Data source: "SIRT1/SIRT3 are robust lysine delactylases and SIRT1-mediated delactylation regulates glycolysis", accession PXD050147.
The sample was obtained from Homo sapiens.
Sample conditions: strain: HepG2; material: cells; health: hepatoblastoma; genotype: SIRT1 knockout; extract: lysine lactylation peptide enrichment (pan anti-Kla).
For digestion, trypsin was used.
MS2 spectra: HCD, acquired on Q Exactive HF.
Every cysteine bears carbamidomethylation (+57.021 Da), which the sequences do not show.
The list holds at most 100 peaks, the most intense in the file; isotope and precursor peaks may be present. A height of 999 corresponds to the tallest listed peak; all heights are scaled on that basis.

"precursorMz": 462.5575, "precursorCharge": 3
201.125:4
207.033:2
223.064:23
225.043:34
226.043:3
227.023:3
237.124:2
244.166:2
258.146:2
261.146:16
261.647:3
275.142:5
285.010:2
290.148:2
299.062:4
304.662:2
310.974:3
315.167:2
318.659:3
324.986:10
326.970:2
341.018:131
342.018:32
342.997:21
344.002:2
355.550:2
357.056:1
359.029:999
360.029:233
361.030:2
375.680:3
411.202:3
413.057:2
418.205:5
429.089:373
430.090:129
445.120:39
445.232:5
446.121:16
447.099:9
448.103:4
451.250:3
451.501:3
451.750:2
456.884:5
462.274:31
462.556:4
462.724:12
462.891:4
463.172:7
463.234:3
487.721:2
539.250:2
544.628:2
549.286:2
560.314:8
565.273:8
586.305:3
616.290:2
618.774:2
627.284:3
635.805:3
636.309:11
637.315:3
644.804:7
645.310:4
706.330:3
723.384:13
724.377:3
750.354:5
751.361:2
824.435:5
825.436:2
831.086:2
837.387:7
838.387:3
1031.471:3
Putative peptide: unknown
Neutral mass: 1384.651 Da